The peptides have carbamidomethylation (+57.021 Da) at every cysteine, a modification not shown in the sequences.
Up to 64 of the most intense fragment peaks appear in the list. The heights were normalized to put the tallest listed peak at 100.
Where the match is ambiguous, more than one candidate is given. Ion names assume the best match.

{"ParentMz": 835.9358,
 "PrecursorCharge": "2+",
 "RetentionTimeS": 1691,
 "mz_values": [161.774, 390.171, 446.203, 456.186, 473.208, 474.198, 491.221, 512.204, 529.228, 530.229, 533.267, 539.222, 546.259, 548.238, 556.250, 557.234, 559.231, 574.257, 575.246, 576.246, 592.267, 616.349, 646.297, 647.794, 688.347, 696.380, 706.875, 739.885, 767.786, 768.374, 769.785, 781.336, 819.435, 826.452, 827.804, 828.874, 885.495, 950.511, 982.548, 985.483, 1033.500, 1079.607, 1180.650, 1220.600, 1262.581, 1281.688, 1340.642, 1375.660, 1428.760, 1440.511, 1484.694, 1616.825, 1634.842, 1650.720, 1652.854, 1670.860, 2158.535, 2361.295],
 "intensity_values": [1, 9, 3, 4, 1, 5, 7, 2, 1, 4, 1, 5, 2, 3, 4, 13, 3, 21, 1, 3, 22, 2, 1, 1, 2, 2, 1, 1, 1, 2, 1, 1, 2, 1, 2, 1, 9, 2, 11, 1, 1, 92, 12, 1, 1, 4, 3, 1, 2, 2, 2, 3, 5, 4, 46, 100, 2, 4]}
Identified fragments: 390.171: b3 | 473.208: b4-H2O | 474.198: b4-NH3 | 491.221: b4 | 574.257: b5-H2O | 575.246: b5-NH3 | 592.267: b5 | 885.495: y9 | 982.548: y10 | 1079.607: y11 | 1180.650: y12 | 1281.688: y13 | 1340.642: b13 | 1428.760: y14 | 1670.860: precursor
Putative peptide: QNFTTPPPTADVAALK
Confidence: high
Chemical formula: C75H119N19O24
Theoretical neutral mass: 1669.8675 Da
Bond coverage: 7 of 15
From protein: Uncharacterized protein (PDIGIT_LOCUS7292, A0A9W4XQX5)
Residues: 733-748
Organism: Periconia digitata
Observed mass: 1669.857 Da
Residues the ladder does not order: Q1-N2, P8-A13, A14-K16

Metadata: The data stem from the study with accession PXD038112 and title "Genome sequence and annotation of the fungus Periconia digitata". The sample is from Periconia digitata. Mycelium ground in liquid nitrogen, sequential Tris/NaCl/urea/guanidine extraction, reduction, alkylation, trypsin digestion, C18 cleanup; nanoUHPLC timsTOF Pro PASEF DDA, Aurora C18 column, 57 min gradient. Experimental condition: strain: Y3 (CNCM I-4278); material: mycelium. The peptides come from proteins digested with trypsin. Acquisition was done on timsTOF Pro.